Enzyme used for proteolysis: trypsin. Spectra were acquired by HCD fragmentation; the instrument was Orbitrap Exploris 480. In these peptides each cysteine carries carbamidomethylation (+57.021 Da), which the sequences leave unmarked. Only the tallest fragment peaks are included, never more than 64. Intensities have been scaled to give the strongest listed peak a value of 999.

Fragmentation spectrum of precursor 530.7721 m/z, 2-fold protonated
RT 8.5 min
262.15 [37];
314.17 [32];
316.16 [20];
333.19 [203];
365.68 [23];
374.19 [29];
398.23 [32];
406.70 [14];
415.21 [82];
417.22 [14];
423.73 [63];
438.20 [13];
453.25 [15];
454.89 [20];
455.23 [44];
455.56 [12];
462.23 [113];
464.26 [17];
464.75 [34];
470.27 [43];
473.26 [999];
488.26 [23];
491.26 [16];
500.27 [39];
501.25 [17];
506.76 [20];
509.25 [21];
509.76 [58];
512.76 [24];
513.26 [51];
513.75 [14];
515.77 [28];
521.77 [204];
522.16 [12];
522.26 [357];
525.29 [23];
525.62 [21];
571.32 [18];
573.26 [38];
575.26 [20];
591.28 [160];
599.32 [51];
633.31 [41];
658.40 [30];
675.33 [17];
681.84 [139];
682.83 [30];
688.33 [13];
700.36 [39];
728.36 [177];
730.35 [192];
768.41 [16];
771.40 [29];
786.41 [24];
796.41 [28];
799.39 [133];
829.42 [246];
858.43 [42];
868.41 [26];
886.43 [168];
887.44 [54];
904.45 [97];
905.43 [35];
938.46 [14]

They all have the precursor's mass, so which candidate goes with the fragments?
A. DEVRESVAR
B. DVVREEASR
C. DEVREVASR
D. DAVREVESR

B - DVVREEASR. Per candidate, the matched b and y ions number 2 for A, 13 for B, 6 for C and 4 for D.

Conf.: near certain, 99%
Peak assignments:
mz,ion
473.26,y8++
522.26,p-NH3++
829.42,y7-NH3
521.77,p-H2O++
333.19,y3
730.35,y6-NH3
728.36,b6
886.43,b8
591.28,y5
799.39,b7
462.23,y4
415.21,y7-NH3++
423.73,y7++
599.32,b5
470.27,b4
858.43,a8
700.36,a6
573.26,y5-H2O
262.15,y2
314.17,b3
771.40,a7
374.19,y6++
868.41,b8-H2O
365.68,y6-NH3++
316.16,y3-NH3
464.26,y8-H2O++
453.25,b4-NH3